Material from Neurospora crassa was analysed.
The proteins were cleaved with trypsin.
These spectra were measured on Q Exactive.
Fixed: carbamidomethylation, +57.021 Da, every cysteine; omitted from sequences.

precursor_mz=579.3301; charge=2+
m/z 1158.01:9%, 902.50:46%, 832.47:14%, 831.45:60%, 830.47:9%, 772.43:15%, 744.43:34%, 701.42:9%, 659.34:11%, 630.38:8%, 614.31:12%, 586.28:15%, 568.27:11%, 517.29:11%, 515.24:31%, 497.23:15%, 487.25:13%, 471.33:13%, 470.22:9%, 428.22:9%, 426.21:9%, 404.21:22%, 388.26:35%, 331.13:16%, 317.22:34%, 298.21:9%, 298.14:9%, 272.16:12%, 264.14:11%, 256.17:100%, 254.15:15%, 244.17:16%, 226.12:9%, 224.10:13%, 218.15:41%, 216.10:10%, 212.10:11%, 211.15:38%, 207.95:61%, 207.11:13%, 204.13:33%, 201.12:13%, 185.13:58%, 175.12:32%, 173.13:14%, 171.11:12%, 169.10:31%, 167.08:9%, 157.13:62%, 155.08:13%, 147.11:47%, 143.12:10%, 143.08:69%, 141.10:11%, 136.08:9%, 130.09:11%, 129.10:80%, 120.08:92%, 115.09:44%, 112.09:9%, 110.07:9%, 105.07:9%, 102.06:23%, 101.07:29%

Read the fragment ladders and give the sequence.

Since the precursor at m/z 579.3301 has charge 2+, its neutral mass is 1156.646 Da.

In the y series, reading runs from the C-terminus and begins at water plus a proton (19.018):
y1 147.11: +128.09 = K
y2 218.15: +71.04 = A
y3 317.22: +99.07 = V
y4 388.26: +71.04 = A
y6 630.38: +242.12 = a mass that would fit E + L/I, or K + N, or N + Q
y? 744.43: +114.05 = a gap consistent with N, or G + G
y? 831.45: +87.02 = S
y? 902.50: +71.05 = A
MH+ exceeds the last y ion by 255.15, corresponding to a mass that would fit R + V

b series, read from the N-terminus, starting from a proton (1.007):
b2 143.08: +142.07 = a gap consistent with A + A
b3 256.17: +113.09 = L/I

Sequence with mass gaps: {142.07}LAS{114.05}{242.12}AVAK. L = Leu or Ile.

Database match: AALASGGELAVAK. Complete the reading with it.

AA accounts for the 142.07 gap (calc. 142.074).
GG accounts for the 114.05 gap (calc. 114.043).
EL accounts for the 242.12 gap (calc. 242.127).
The peptide's calculated mass is 1156.645 Da.

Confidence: confident
Labelled peaks: 102.06 Imm-E | 115.09 a2 | 129.10 y1-H2O | 130.09 y1-NH3 | 143.08 b2 | 147.11 y1 | 201.12 y2-NH3 | 216.10 int ASG | 218.15 y2 | 254.15 int LAS-H2O | 256.17 b3 | 272.16 int LAS | 317.22 y3 | 331.13 int SGGE | 388.26 y4 | 630.38 y6 | 744.43 y8 | 831.45 y9 | 902.50 y10